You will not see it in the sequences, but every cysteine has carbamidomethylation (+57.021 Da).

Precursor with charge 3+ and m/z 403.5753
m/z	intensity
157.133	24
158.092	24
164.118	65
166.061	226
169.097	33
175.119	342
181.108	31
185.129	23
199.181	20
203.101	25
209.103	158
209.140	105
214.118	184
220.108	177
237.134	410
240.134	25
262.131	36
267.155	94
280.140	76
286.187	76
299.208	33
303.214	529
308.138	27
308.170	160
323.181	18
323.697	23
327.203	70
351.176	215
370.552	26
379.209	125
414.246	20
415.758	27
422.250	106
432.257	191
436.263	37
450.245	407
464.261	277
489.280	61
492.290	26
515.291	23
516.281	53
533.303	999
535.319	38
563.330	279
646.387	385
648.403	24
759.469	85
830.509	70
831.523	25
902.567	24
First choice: AHLGALLSALSR
Est. probability: 99%
Modifications: none
Monoisotopic mass: 1207.7037 Da
Precursor mass error: +0.3 ppm
Share of listed intensity explained: 53%
Bonds covered: 6 of 11
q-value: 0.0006
Precursor neutral mass: 1207.704 Da
Identified fragments:
157.133 → internal AL-CO
158.092 → y1-NH3
175.119 → y1
181.108 → a2
185.129 → internal AL
209.103 → b2
267.155 → y5²⁺
308.170 → internal HLG
323.697 → y6²⁺
379.209 → b4
415.758 → y8²⁺
422.250 → a5
450.245 → b5
515.291 → y5-H2O
516.281 → y5-NH3
533.303 → y5
563.330 → b6
646.387 → y6
759.469 → y7
830.509 → y8

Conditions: Sample details: organism: Trichodesmium; material: colonies of mixed morphology; setting: open ocean surface, subtropical Atlantic; extract: SDS protein extract, tryptic digest. Digest: trypsin. Instrument | Q Exactive HF.